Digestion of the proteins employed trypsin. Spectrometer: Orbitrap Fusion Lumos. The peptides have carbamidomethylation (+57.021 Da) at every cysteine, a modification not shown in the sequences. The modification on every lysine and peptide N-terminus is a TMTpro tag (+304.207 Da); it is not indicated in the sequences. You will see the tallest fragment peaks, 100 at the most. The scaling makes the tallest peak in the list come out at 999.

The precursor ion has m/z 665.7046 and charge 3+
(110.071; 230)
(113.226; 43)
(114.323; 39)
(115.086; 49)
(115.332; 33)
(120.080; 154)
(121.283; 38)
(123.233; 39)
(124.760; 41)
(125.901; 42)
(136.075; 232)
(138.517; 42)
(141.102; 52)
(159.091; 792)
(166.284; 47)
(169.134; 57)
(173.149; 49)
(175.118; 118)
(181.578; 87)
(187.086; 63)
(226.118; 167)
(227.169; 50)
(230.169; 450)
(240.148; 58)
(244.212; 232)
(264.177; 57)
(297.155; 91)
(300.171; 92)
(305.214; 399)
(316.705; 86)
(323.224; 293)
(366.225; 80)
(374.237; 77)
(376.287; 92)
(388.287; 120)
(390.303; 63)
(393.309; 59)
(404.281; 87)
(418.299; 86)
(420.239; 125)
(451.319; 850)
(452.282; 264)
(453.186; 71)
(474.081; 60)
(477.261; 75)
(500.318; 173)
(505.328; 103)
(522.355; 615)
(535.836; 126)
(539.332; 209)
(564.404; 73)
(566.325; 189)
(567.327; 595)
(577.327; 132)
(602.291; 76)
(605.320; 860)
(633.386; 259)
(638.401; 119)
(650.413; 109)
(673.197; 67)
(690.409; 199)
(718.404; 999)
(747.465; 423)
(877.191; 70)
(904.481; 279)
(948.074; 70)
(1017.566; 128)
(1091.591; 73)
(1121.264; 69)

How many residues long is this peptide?
Residues: 12.

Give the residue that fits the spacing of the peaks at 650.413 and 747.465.
Gap 97.052: proline (P), residue mass 97.053.

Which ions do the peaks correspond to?
451.319 -> y1, 522.355 -> y2, 650.413 -> y3, 747.465 -> y4, 374.237 -> y4^2+, 420.239 -> b1, 477.261 -> b2, 605.320 -> b3, 718.404 -> b4, 904.481 -> b5, 1017.566 -> b6, 505.328 -> y2-17, 633.386 -> y3-17, 577.327 -> a3, 690.409 -> a4, 226.118 -> int PQ, 297.155 -> int APQ, 300.171 -> int LW, 159.091 -> immonium W, 305.214 -> whole tag

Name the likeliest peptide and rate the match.
DGQLWLCAPQAK (very strong, 99%)